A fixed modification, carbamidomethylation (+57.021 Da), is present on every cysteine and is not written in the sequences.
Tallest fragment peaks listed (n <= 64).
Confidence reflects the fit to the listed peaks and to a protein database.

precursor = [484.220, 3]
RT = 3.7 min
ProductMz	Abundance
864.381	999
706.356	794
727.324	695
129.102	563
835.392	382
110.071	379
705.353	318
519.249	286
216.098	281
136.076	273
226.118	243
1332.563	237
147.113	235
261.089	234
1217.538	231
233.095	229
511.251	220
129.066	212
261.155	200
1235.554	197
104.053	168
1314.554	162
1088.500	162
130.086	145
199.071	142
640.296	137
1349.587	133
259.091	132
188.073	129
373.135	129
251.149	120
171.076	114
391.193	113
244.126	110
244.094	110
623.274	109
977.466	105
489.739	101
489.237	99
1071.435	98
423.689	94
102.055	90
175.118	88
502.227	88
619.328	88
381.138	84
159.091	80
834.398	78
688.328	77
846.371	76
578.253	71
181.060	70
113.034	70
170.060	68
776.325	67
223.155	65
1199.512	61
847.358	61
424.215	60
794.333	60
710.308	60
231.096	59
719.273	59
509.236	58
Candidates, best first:
1) TNEEIHSESYNK (prob. 99%)
PTMs: none; Monoisotopic mass: 1449.6372 Da; Matched intensity: 59%; Cleavages seen: 10 of 11; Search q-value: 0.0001; Precursor neutral mass: 1449.638 Da; Residues whose order the peaks leave open: none
Fragment matches: 147.113 = y1, 261.155 = y2, 424.215 = y3, 511.251 = y4, 640.296 = y5, 727.324 = y6, 864.381 = y7, 977.466 = y8, 489.237 = y8^2, 1235.554 = y10, 1349.587 = y11, 216.098 = b2, 129.102 = y1-18, 130.086 = y1-17, 244.126 = y2-17, 846.371 = y7-18, 847.358 = y7-17, 423.689 = y7-18^2, 1088.500 = y9-18, 1217.538 = y10-18, 1332.563 = y11-17, 199.071 = b2-17, 794.333 = b7-17, 223.155 = int. IH-28, 231.096 = int. EE-28, 244.094 = int. NE, 251.149 = int. IH, 259.091 = int. EE, 373.135 = int. NEE, 509.236 = int. EEIH, 102.055 = E immonium, 110.071 = H immonium, 136.076 = Y immonium, 489.739 = y8^2 iso1
Probably mixed in: MESVQSER/2 at m/z 483.22, with 175.118 = y1, 261.089 = b2, 391.193 = y3, 519.249 = y4, 705.353 = y6, 834.398 = y7

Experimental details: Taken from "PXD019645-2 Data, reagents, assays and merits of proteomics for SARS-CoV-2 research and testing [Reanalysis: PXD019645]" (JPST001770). Protease: trypsin. The peptides were measured on Orbitrap Fusion Lumos.